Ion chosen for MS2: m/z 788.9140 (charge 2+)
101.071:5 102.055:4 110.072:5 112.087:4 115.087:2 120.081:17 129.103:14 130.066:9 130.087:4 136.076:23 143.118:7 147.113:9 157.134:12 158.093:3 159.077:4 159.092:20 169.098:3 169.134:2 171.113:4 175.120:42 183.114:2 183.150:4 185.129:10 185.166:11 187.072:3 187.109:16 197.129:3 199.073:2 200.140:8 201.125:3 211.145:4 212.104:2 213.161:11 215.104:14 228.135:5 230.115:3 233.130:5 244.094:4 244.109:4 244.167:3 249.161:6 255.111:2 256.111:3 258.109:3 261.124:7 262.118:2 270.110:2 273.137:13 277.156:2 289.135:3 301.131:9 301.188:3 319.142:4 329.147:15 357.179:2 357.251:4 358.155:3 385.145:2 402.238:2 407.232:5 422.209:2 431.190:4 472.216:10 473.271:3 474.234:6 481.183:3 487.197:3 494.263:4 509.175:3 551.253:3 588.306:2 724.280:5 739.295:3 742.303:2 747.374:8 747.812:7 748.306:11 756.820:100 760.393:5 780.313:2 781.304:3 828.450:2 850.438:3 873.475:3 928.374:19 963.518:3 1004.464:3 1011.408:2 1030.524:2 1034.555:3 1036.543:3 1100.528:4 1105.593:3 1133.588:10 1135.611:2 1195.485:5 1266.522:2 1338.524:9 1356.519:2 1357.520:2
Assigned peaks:
- immonium E, 102.06
- y1-18, 129.10
- y1-17, 130.09
- immonium Y, 136.08
- y1, 147.11
- a2, 157.13
- b2, 185.13
- y3, 407.23
- y4, 494.26
- y7, 850.44
- y8, 963.52
- y9, 1034.56
- y10, 1105.59
Candidate sequences:
* ALESAAALLNESPYK	0.90
Elemental formula: C70H113N17O24; Intensity explained: 14%; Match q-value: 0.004; Observed mass: 1575.813 Da

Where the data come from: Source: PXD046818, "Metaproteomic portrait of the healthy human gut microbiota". Sample conditions: organism: human gut metagenome; material: feces; clinical group: healthy. The proteins underwent trypsin digestion. Spectra from orbitrap, fragmentation method HCD.